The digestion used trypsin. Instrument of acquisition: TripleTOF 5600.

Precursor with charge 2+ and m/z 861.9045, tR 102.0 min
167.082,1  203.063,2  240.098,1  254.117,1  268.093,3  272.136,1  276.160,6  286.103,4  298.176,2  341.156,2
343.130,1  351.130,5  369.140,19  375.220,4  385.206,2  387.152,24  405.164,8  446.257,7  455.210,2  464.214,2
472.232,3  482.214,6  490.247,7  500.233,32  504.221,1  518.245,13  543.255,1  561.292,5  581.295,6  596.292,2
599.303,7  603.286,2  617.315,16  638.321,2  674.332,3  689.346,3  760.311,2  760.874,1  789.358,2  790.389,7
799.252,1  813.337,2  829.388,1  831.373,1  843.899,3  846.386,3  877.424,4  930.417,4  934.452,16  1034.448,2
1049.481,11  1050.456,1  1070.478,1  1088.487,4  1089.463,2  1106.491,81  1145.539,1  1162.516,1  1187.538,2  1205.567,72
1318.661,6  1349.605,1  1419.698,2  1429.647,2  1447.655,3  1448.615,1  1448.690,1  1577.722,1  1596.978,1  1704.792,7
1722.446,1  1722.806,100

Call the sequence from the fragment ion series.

Precursor (2+) at m/z 861.9045: neutral mass 1721.794 Da.

Series: y; read from: C-terminus; start: water plus a proton (19.018):
y2 276.160: +257.142 = tentatively E + K, or R + T, order unknown
y3 375.220: +99.060 = V
y4 446.257: +71.037 = A
y5 561.292: +115.035 = D
y6 689.346: +128.054 = Q
y7 790.389: +101.043 = T
y8 877.424: +87.035 = S
y9 934.452: +57.028 = G
y10 1049.481: +115.029 = D
y11 1106.491: +57.010 = G
y12 1205.567: +99.076 = V
y13 1318.661: +113.094 = L/I
y14 1419.698: +101.037 = T
MH+ exceeds the last y ion by 303.10, corresponding to a gap, left open

The b series is read from the N-terminus and starts from a proton (1.007):
b2 203.063: +202.056 = tentatively D + S, order unknown
b4 405.164: +202.101 = a mass that would fit T + T
b5 518.245: +113.081 = L/I
b6 617.315: +99.070 = V
b7 674.332: +57.017 = G
b8 789.358: +115.026 = D
b9 846.386: +57.028 = G
b11 1034.448: +188.062 = tentatively G + M, or S + T, order unknown
b12 1162.516: +128.068 = Q
b ion 1447.655: +285.139 = tentatively E + R, or V + W, order unknown
From the final b ion to the full peptide (MH+, water subtracted): 257.14 = tentatively A + W, or E + K, or R + T, order unknown

Across the two ladders, b 203.063 to the complement of y 1419.698: 101.05 = T

So far the sequence reads (202.056 Da)TTLVGDGSTQDAV(257.142 Da), with masses in place of the unread parts. Each L may be isoleucine.

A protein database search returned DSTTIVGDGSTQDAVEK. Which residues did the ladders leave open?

- DS: calculated 202.059, observed 202.056
- EK: calculated 257.138, observed 257.142
Total: 1721.796 Da calculated, 1721.794 Da from the precursor.

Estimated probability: 99%
Peak labels:
mz,ion
276.160,y2
375.220,y3
446.257,y4
561.292,y5
689.346,y6
790.389,y7
877.424,y8
934.452,y9
1049.481,y10
1106.491,y11
1205.567,y12
603.286,y12^2
1318.661,y13
1419.698,y14
760.874,y15^2
203.063,b2
405.164,b4
518.245,b5
617.315,b6
674.332,b7
789.358,b8
846.386,b9
1034.448,b11
1162.516,b12
1447.655,b15
1088.487,y11-18
1089.463,y11-17
1187.538,y12-18
286.103,b3-18
387.152,b4-18
500.233,b5-18
599.303,b6-18
1429.647,b15-18
490.247,a5
1722.806,p
385.206,IVGD internal